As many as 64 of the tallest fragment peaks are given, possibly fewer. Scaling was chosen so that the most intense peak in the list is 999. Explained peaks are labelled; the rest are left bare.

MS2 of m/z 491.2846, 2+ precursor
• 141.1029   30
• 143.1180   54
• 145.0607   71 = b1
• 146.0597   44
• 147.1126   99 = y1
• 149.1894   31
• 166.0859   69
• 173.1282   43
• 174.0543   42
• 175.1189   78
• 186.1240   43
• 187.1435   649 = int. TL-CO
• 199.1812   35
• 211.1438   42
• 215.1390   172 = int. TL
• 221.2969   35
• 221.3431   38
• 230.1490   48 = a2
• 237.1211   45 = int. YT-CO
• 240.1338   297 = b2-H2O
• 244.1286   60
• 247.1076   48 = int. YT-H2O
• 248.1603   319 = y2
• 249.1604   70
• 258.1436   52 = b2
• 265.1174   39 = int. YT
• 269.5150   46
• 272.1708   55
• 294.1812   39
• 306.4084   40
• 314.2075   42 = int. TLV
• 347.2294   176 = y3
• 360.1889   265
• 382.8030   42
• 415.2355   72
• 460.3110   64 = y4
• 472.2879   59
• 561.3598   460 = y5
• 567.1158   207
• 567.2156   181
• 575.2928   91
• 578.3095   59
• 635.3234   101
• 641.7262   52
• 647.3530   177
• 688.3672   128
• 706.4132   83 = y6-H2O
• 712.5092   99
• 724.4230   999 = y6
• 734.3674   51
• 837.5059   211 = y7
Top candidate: (carb)-TLYTLVTK
Confidence: 0.99
Chemical formula: C45H76N10O14 | Matched intensity: 61% | Organism: Homo sapiens | Residues whose order the peaks leave open: none

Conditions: The sample comes from Homo sapiens. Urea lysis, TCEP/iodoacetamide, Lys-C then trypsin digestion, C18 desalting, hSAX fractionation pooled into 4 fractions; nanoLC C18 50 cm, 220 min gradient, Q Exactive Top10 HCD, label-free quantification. Sample details: strain: NB4; material: cells; medium: RPMI-1640; method: label-free nanoLC-MS/MS, Q Exactive, Top10 HCD. Proteolysis: trypsin. MS2 fragmentation method: HCD.